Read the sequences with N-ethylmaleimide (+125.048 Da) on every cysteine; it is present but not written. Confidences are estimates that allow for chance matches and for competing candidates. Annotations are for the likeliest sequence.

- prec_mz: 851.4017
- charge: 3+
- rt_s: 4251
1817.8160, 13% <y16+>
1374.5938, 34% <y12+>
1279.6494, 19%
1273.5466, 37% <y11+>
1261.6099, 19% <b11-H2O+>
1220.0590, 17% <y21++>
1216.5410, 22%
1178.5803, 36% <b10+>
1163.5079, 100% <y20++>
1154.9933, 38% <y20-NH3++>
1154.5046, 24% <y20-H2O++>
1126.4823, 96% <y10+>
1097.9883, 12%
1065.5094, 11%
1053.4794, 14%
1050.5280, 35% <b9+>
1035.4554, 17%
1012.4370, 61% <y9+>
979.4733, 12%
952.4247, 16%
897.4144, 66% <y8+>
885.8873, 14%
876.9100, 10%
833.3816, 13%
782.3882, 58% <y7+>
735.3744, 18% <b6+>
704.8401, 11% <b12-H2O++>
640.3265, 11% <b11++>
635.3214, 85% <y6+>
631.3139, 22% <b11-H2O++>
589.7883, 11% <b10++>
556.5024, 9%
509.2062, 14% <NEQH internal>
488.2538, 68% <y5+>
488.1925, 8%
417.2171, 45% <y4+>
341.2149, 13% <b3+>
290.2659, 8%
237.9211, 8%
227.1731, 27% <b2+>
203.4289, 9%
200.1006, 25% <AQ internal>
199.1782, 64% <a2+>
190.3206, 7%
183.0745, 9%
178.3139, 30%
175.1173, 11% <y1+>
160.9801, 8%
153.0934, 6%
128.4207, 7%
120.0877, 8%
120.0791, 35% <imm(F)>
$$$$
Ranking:
1) IINEQHPFAQTFNDDFFAGGQR	99%
Mods: none
Formula: C115H162N32O35
Calculated monoisotopic mass: 2551.1880 Da
Mass error: -1.9 ppm
Intensity explained: 80%
Cleavages seen: 15 of 21
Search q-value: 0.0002
Precursor neutral mass: 2551.183 Da
Residues whose order the peaks leave open: E4-H6, P7-A9, G19-Q21

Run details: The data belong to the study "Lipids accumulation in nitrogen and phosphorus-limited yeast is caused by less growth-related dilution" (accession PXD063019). The study covers Yarrowia lipolytica and Rhodotorula toruloides. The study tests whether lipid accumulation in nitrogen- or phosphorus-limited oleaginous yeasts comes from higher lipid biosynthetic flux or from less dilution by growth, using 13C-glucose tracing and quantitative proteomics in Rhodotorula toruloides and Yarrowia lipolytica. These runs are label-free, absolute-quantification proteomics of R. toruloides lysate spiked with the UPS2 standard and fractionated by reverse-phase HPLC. Sample details: strain: IFO0880; material: cells; method: label-free data-dependent acquisition, Orbitrap Fusion Lumos. Cleavage enzyme: trypsin. MS/MS fragmentation: HCD.